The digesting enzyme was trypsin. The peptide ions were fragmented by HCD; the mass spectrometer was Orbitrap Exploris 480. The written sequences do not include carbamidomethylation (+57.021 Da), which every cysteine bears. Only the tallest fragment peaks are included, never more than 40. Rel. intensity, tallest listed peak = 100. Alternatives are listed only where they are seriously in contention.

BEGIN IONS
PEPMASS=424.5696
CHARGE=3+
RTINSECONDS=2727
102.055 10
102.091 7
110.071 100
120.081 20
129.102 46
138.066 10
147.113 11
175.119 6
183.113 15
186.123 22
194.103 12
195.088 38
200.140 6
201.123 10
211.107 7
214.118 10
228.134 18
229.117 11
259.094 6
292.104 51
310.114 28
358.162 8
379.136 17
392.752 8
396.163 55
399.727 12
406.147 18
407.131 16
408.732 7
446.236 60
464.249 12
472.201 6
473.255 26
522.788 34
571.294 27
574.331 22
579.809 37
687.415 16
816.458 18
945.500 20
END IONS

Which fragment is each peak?
y4+ 446.236
y10++ 579.809
y9++ 522.788
y10-NH3++ 571.294
y8++ 473.255
y5+ 574.331
y8+ 945.500
b2+ 228.134
y7+ 816.458
y6+ 687.415
y8-H2O++ 464.249
y7-H2O++ 399.727
immonium E 102.055
VEE internal 358.162
b2-NH3+ 211.107
y7++ 408.732
NVEE internal 472.201
y1+ 175.119
a2+ 200.140

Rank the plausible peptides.
LNVEEIKPSSR [firm]

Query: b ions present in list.
b2.

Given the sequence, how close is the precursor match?
The calculated m/z is 424.5700, so the error is -0.9 ppm.